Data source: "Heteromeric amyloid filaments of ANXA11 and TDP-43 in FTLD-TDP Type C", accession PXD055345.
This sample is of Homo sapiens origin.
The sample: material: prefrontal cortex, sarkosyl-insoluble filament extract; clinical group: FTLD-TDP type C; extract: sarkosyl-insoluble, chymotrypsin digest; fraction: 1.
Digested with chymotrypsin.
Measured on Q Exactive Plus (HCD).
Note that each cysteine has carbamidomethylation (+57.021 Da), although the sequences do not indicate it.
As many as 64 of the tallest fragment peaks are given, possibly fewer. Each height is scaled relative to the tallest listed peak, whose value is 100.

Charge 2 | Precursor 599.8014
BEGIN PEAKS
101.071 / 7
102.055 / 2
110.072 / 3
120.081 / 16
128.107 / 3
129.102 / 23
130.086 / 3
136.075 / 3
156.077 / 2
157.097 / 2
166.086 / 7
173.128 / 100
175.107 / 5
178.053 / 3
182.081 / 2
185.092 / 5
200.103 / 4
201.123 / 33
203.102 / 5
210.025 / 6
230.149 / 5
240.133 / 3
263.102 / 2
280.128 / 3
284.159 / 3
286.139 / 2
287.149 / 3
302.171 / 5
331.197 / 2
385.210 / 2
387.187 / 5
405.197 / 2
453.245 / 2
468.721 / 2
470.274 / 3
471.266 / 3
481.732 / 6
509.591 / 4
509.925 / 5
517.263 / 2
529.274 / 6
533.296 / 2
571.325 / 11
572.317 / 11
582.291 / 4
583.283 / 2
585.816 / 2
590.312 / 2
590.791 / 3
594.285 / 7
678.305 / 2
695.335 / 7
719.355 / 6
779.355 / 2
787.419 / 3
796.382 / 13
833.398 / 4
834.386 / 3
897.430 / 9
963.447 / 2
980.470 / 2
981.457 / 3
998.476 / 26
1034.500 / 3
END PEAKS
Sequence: TVTTTTKGENF [confident]
Formula: C51H83N13O20; Calculated mass: 1197.5877 Da; Precursor error: +0.4 ppm; Explained intensity: 63%; Bonds covered: 7 of 10; Termini: one end was not made by the enzyme; Order not fixed by the main ion series: T1-V2, K7-E9
Annotation: 173.13 -> a2, 201.12 -> b2, 998.48 -> y9, 120.08 -> F immonium, 796.38 -> y7, 897.43 -> y8, 594.29 -> y5, 695.34 -> y6, 166.09 -> y1, 230.15 -> int. TK, 302.17 -> b3, 185.09 -> int. TT-H2O, 175.11 -> int. TT-CO, 203.10 -> int. TT, 981.46 -> y9-NH3, 590.79 -> parent-H2O²⁺, 280.13 -> y2, 284.16 -> b3-H2O, 517.26 -> b10²⁺, 405.20 -> int. TTTT, 385.21 -> b4-H2O, 980.47 -> y9-H2O, 331.20 -> int. TTK, 263.10 -> y2-NH3, 102.06 -> E immonium, 678.31 -> y6-NH3, 779.36 -> y7-NH3